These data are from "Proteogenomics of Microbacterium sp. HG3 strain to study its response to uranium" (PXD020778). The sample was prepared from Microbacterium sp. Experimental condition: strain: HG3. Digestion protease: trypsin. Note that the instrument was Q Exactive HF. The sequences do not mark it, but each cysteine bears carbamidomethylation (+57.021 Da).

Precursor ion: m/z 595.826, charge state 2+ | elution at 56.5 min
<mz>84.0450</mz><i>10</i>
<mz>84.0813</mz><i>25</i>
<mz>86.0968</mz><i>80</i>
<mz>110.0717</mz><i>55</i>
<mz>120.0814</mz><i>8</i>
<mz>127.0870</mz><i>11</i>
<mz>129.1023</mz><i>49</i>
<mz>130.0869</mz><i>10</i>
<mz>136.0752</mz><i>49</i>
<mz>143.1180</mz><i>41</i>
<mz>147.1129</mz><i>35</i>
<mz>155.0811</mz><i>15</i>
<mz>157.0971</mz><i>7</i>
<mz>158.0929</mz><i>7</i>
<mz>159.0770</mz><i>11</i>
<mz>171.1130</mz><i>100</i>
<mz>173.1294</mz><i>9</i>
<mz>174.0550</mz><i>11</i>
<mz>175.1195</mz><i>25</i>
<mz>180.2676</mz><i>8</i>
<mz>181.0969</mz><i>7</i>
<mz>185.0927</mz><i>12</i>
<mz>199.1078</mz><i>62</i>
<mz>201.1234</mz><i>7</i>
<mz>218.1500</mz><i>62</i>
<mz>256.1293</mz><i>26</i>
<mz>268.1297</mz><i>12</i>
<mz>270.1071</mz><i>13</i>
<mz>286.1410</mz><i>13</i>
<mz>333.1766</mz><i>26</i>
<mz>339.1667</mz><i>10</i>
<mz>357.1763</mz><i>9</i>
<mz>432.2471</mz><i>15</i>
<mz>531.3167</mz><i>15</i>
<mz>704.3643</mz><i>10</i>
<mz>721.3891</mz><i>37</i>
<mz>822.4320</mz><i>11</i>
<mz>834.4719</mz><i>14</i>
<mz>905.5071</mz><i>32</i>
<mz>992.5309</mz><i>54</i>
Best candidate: TPSAIW(kyn)VVDAK
Confidence: 0.90
Calculated mass: 1189.6343 Da
Explained intensity: 73%
Measured neutral mass: 1189.637 Da
Order taken from the database: T1-P2
Peak annotations:
ion	m/z
Imm-K-NH3	84.08
Imm-L/I	86.10
y1-H2O	129.10
y1-NH3	130.09
y1	147.11
internal-PS-CO	157.10
internal-SA	159.08
a2	171.11
b2-H2O	181.10
internal-PS	185.09
b2	199.11
y2-NH3	201.12
y2	218.15
internal-PSA	256.13
b3-H2O	268.13
b3	286.14
y3	333.18
b4-H2O	339.17
b4	357.18
y4	432.25
y5	531.32
y6-NH3	704.36
y6	721.39
y7	834.47
y8	905.51
y9	992.53